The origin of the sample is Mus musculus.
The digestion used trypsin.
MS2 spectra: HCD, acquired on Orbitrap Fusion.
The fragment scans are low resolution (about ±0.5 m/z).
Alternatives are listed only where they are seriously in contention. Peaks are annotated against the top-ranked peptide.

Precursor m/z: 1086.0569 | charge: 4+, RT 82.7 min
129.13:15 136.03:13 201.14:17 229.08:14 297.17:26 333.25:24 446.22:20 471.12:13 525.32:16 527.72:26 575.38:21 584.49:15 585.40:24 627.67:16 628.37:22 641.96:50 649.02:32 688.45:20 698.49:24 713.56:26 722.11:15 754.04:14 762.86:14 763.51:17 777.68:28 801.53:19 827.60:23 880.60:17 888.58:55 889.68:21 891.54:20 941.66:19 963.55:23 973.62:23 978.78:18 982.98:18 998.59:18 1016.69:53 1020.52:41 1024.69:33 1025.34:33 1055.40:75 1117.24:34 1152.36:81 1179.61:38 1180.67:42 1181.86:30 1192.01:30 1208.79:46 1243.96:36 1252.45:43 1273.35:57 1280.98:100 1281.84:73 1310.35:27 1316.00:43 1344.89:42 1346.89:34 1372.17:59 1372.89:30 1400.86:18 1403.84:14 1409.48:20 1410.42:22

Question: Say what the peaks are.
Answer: {"y3": 333.25, "y4": 446.22, "y5": 575.38, "y6": 688.45, "y7": 801.53, "y8": 888.58, "y9": 1016.69, "y10": 1179.61, "y20^2+": 1152.36, "y21^2+": 1208.79, "y22^2+": 1252.45, "y23^2+": 1280.98, "y24^2+": 1344.89, "y25^2+": 1409.48, "y26^3+": 982.98, "y34^3+": 1273.35, "y35^3+": 1316.00, "y37^3+": 1372.17, "y38^3+": 1410.42, "b2": 229.08, "b5": 525.32, "b11^2+": 585.40, "b12^2+": 641.96, "b13^2+": 698.49, "b15^2+": 827.60, "b16^2+": 891.54, "b18^2+": 963.55, "b25^2+": 1346.89, "y1-H2O": 129.13, "y9-H2O": 998.59, "a2": 201.14, "b10 or b20^2+": 1055.40, "Imm-Y": 136.03, "y8 isotope": 889.68}

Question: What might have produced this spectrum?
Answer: LDPAQSASRENLLEEQGSIALRQGQIDNQYQSLLELGEK (prob. 0.99)

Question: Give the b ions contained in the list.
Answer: b2, b5, b11, b12, b13, b15, b16, b18 and b25.